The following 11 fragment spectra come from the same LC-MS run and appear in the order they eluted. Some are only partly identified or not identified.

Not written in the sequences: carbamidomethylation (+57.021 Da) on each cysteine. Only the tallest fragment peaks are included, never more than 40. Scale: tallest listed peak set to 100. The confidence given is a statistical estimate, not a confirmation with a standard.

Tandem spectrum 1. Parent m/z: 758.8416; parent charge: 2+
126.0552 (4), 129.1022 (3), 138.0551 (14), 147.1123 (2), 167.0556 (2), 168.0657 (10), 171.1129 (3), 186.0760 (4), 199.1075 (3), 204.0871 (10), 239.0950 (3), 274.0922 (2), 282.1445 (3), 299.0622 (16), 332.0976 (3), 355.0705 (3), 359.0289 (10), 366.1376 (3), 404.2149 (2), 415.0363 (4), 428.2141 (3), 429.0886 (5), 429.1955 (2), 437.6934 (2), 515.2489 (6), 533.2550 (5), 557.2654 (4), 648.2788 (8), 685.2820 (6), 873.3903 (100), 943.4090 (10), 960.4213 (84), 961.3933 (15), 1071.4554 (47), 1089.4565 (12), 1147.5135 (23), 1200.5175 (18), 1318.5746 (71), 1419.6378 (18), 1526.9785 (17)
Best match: PTTQQ[Deamidated]SPQDEQEK
Confidence in the match: secure, 98%
PTMs: deamidation on Q5 | Bonds covered: 9 of 12 | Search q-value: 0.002 | Taxon: Homo sapiens | Measured neutral mass: 1515.669 Da
Matched peaks: y1-H2O = 129.10, y1 = 147.11, a2 = 171.11, b2 = 199.11, b3-H2O = 282.14, y3 = 404.21, b4 = 428.21, y4-H2O = 515.25, y4 = 533.26, b5 = 557.27, y5 = 648.28, y7 = 873.39, y8-NH3 = 943.41, y8 = 960.42, y9-H2O = 1071.46, y9 = 1089.46, y10-NH3 = 1200.52, y11 = 1318.57, y12 = 1419.64

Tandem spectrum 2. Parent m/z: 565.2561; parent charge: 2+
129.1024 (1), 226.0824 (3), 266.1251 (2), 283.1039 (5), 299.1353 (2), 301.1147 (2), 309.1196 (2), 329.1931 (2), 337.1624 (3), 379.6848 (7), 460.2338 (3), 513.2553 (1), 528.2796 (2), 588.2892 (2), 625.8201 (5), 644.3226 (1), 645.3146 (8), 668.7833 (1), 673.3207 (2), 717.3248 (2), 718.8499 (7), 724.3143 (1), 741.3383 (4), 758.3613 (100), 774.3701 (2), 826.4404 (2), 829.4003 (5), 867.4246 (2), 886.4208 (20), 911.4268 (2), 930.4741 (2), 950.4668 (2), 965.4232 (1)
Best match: ENGAP[Oxidation]GQMGPR
Confidence in the match: probable, 90%
PTMs: oxidation on P5 | Bonds covered: 7 of 10 | Taxon: Homo sapiens | Measured neutral mass: 1128.498 Da
Matched peaks: b2-H2O = 226.08, b3-H2O = 283.10, int. P[Oxidation]GQ = 299.14, b3 = 301.11, y3 = 329.19, y7 2+ = 379.68, y4 = 460.23, y5 = 588.29, y6 = 645.31, y7-NH3 = 741.34, y7 = 758.36, y8 = 829.40, y9 = 886.42

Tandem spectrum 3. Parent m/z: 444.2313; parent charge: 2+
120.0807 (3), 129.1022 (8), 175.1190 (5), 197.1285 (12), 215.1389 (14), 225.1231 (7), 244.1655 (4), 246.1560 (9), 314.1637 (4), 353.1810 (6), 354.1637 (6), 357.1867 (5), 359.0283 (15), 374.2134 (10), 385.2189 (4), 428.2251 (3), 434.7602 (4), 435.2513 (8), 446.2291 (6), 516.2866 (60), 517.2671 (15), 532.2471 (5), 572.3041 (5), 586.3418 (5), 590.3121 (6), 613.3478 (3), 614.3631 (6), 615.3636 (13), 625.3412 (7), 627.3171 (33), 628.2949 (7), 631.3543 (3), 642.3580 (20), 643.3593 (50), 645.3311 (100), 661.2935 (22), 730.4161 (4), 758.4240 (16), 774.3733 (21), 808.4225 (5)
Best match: ELQ[Deamidated]AAQAR
Confidence in the match: probable, 90%
Other possibilities: ELQAAQ[Deamidated]AR (outside chance, 5%)
PTMs: deamidation on Q3 | Bonds covered: 6 of 7 | Measured neutral mass: 886.448 Da
Matched peaks (top candidate): y1 = 175.12, a2 = 215.14, b2-H2O = 225.12, y2 = 246.16, b3-H2O = 354.16, y3-NH3 = 357.19, y3 = 374.21, y4-NH3 = 428.23, y5 = 516.29, y6 = 645.33, y7 = 758.42

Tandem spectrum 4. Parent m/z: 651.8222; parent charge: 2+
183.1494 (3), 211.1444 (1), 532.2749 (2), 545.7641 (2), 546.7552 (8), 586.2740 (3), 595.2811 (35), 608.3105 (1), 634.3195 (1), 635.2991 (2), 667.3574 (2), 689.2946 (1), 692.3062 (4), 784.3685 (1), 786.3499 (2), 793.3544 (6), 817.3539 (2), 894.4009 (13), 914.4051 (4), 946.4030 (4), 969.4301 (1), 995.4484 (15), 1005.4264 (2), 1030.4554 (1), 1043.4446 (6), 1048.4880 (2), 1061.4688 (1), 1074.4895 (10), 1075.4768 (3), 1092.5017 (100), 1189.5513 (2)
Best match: LPPTTTCQQQ[Deamidated]K
Confidence in the match: outside chance, 35%
Other possibilities: LPPTTTCQ[Deamidated]QQK (outside chance, 35%); LPPTTTCQQ[Deamidated]QK (outside chance, 30%)
Taxon: Homo sapiens | Measured neutral mass: 1301.630 Da
Matched peaks (top candidate): a2 = 183.15, b2 = 211.14, y4 = 532.27, y9 2+ = 546.76, y10-H2O 2+ = 586.27, y10 2+ = 595.28, int. PTTTCQ = 689.29, y5 = 692.31, y6 = 793.35, y7 = 894.40, y8 = 995.45, y9-H2O = 1074.49, y9-NH3 = 1075.48, y9 = 1092.50, y10 = 1189.55

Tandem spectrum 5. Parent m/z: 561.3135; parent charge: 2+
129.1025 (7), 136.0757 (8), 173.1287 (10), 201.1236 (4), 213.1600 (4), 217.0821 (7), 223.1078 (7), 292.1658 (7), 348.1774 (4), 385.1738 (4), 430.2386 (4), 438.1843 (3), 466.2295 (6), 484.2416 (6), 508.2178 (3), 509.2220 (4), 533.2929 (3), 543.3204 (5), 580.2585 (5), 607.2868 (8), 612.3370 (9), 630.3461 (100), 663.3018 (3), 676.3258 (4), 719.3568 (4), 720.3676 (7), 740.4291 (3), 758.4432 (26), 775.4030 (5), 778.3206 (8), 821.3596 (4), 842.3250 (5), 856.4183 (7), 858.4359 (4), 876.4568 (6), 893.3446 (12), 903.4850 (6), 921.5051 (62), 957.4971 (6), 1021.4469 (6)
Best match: SIYKPGQ[Deamidated]TVK
Confidence in the match: probable, 95%
PTMs: deamidation on Q7 | Bonds covered: 5 of 9 | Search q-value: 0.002 | Taxon: Homo sapiens | Measured neutral mass: 1120.612 Da
Matched peaks: y1-H2O = 129.10, imm Y = 136.08, a2 = 173.13, b2 = 201.12, int. YK = 292.17, int. PGQ[Deamidated]T = 385.17, int. PGQ[Deamidated]TV = 484.24, y5 = 533.29, y6-H2O = 612.34, y6 = 630.35, y7-H2O = 740.43, y7 = 758.44, b7 = 775.40, b8-H2O = 858.44, y8 = 921.51, b9-H2O = 957.50

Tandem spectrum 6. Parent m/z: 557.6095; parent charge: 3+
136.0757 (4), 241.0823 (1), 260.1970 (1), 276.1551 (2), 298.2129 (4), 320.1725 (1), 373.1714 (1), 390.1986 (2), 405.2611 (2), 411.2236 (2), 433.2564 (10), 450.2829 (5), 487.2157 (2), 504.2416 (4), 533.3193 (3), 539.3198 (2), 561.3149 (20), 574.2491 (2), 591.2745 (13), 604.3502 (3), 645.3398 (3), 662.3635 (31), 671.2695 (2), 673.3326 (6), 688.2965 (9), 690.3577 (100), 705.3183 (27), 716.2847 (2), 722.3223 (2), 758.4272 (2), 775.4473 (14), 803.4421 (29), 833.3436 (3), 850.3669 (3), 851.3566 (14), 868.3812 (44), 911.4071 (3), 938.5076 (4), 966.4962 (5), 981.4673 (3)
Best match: QQ[Deamidated]DETHKLESWLR
Confidence in the match: uncertain, 45%
Other possibilities: Q[Deamidated]QDETHKLESWLR (outside chance, 15%); none of these (uncertain, 40%)
Measured neutral mass: 1669.807 Da
Matched peaks (top candidate): b2-NH3 = 241.08, y4 = 561.31, y5-NH3 = 673.33, y5 = 690.36, y6 = 803.44, b7-H2O = 850.37, b7-NH3 = 851.36, b7 = 868.38, b8 = 981.47

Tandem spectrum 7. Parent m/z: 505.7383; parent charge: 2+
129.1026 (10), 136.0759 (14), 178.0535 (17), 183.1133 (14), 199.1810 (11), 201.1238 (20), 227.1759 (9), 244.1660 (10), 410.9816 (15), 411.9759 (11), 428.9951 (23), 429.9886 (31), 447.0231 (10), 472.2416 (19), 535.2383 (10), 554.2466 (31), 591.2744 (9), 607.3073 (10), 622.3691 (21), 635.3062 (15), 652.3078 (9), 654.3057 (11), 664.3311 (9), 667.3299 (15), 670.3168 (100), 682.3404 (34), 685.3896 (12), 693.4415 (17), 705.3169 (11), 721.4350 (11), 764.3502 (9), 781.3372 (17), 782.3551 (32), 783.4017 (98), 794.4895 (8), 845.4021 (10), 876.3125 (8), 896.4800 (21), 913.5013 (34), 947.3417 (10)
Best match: EVDLKDYE
Confidence in the match: probable, 85%
Other possibilities: none of these (outside chance, 15%)
PTMs: none | Bonds covered: 3 of 7 | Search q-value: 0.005 | Taxon: Homo sapiens | Measured neutral mass: 1009.462 Da
Matched peaks: imm Y = 136.08, a2 = 201.12, int. DLKD = 472.24, y4 = 554.25, y5 = 667.33, b6-H2O = 682.34, y6-H2O = 764.35, y6 = 782.36, b7-H2O = 845.40

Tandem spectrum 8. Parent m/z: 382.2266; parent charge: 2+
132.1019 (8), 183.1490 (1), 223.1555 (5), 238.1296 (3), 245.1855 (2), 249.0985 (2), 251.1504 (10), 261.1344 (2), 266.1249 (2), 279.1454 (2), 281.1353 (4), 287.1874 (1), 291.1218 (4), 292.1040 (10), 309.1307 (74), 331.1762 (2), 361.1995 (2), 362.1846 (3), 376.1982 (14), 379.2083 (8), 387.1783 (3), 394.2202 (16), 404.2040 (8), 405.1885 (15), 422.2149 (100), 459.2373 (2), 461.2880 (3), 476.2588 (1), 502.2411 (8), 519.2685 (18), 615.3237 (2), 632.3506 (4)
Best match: VHANPLL
Confidence in the match: favoured, 80%
Other possibilities: none of these (outside chance, 20%)
Measured neutral mass: 762.439 Da
Matched peaks: y1 = 132.10, y2 = 245.19, a4 = 394.22, b4-H2O = 404.20, b4-NH3 = 405.19, b4 = 422.21, b5-NH3 = 502.24, b5 = 519.27, b6-NH3 = 615.32, b6 = 632.35

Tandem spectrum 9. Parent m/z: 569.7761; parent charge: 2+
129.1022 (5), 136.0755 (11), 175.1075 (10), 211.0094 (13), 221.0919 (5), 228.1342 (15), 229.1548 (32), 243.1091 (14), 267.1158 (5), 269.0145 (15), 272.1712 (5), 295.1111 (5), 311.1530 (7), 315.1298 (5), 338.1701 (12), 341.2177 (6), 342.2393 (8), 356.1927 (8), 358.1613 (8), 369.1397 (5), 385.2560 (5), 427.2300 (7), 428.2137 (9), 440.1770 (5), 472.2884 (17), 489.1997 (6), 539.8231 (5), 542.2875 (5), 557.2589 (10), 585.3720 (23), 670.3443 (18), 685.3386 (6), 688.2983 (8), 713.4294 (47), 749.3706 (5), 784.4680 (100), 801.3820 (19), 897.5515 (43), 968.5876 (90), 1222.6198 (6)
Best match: IAQDLEMYGV
Confidence in the match: favoured, 80%
Other possibilities: none of these (outside chance, 20%)
Measured neutral mass: 1137.538 Da
Matched peaks: imm Y = 136.08, y2 = 175.11, y3 = 338.17, b4 = 428.21, b6 = 670.34, b7 = 801.38

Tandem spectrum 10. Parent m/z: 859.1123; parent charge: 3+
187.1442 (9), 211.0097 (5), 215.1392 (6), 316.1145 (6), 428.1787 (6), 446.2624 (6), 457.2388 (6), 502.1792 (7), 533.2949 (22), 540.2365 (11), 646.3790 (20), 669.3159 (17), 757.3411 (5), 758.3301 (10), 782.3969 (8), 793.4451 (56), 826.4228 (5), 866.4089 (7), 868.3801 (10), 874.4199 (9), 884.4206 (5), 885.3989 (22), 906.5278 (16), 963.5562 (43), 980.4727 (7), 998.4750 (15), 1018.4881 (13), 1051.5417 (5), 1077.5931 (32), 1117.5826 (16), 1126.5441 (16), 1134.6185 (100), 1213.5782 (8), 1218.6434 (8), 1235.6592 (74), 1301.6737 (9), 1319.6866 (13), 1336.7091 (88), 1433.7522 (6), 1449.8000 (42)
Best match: TLNQPDSQ[Deamidated]LQLTTGNGLFLSEGLK
Confidence in the match: favoured, 75%
Other possibilities: TLNQ[Deamidated]PDSQLQLTTGNGLFLSEGLK (outside chance, 5%); none of these (outside chance, 20%)
Measured neutral mass: 2574.315 Da
Matched peaks (top candidate): a2 = 187.14, b2 = 215.14, int. QPDS = 428.18, y4 = 446.26, b4 = 457.24, y5 = 533.29, y6 = 646.38, b6 = 669.32, y7 = 793.45, b8-NH3 = 868.38, b8 = 885.40, y8 = 906.53, y9 = 963.56, b9-H2O = 980.47, b9 = 998.48, y20-NH3 2+ = 1051.54, y10 = 1077.59, y11-NH3 = 1117.58, b10 = 1126.54, y11 = 1134.62, y12-NH3 = 1218.64, y12 = 1235.66, y13-NH3 = 1319.69, y13 = 1336.71, y14 = 1449.80

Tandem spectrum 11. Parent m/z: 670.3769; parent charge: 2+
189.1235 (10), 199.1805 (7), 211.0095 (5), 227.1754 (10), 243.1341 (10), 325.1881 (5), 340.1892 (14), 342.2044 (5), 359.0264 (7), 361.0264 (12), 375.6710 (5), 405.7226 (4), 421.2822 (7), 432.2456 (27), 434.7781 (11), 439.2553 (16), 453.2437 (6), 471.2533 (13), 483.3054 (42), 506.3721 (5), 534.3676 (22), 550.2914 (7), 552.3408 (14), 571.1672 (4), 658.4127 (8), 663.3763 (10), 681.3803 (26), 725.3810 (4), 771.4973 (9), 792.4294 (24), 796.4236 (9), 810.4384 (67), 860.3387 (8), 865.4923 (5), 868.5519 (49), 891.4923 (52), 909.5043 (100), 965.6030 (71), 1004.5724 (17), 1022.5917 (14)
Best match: LAGTQPLEVLEAV
Confidence in the match: secure, 99%
PTMs: none | Bonds covered: 6 of 12 | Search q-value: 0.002 | Taxon: Homo sapiens | Measured neutral mass: 1338.739 Da
Matched peaks: y2 = 189.12, int. LE = 243.13, b4-H2O = 325.19, int. PLE = 340.19, int. LEV = 342.20, int. PLEV = 439.26, b5-H2O = 453.24, b5 = 471.25, b6-H2O = 550.29, int. PLEVL = 552.34, b7-H2O = 663.38, b7 = 681.38, b8-H2O = 792.43, b8 = 810.44, b9-H2O = 891.49, b9 = 909.50, b10-H2O = 1004.57, b10 = 1022.59

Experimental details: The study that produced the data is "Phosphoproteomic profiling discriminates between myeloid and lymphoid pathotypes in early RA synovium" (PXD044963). Sample: Homo sapiens. Pilot study testing whether label-free phosphoproteome and total proteome profiling of small pre-treatment synovial biopsies from treatment-naive early rheumatoid arthritis patients can distinguish histological pathotypes and active kinase signalling. Eight biopsies were analysed, four of lymphoid and four of myeloid pathotype, and phosphosites were also correlated with clinical scores. The sample: material: synovial tissue biopsy; clinical group: rheumatoid arthritis, lymphoid pathotype; treatment: none (treatment-naive); extract: total proteome. Proteolysis: trypsin. Data acquired on Q Exactive.